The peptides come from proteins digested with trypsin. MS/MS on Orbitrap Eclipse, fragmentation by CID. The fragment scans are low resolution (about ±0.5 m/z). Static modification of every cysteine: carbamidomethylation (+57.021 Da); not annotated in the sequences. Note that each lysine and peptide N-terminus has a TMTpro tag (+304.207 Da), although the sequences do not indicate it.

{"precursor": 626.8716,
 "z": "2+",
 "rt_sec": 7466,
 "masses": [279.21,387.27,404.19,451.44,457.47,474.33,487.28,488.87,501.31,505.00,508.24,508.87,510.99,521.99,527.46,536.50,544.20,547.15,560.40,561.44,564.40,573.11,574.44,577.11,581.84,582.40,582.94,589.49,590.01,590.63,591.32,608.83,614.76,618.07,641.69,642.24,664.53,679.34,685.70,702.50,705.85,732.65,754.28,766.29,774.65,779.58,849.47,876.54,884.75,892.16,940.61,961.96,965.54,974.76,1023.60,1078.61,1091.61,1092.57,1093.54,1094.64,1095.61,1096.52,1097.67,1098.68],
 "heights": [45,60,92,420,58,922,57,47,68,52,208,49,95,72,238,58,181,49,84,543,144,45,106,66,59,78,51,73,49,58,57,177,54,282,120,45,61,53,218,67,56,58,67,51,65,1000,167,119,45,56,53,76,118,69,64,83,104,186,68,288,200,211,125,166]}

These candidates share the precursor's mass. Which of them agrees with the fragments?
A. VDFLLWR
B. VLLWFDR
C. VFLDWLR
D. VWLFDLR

Answer: C
b and y ion matches: 6 for A, 3 for B, 9 for C and 5 for D.

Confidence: 0.99
Peak identities: 779.58 [b4], 474.33 [y3], 618.07 [prec-H2O^2+], 849.47 [y6], 965.54 [b5], 404.19 [b1], 1078.61 [b6], 702.50 [y5], 664.53 [b3]